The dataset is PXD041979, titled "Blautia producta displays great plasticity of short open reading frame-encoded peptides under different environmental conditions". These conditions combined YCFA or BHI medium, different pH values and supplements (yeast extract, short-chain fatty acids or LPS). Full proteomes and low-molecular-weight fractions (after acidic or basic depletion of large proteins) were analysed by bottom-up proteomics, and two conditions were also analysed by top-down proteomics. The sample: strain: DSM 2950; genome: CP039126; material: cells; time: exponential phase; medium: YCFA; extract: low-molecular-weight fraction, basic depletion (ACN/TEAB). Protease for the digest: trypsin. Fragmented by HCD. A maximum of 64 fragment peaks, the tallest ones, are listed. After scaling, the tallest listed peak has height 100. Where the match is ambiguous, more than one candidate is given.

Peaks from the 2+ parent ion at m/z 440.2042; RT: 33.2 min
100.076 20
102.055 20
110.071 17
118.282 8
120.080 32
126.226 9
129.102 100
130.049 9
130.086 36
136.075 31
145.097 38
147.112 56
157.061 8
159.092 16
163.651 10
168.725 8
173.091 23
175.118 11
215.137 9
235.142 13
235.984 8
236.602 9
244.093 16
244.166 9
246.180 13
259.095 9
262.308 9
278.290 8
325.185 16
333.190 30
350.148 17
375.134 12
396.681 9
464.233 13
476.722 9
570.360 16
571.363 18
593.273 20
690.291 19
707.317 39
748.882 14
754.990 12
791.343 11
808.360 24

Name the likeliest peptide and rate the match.
ATNEMWK
Conf.: high
Competing matches: -

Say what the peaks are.
102.055 imm(E), 129.102 y(1)-H2O, 130.086 y(1)-NH3, 145.097 a(2), 147.112 y(1), 159.092 imm(W), 173.091 b(2), 333.190 y(2), 375.134 NEM internal, 464.233 y(3), 593.273 y(4), 690.291 y(5)-NH3, 707.317 y(5), 791.343 y(6)-NH3, 808.360 y(6)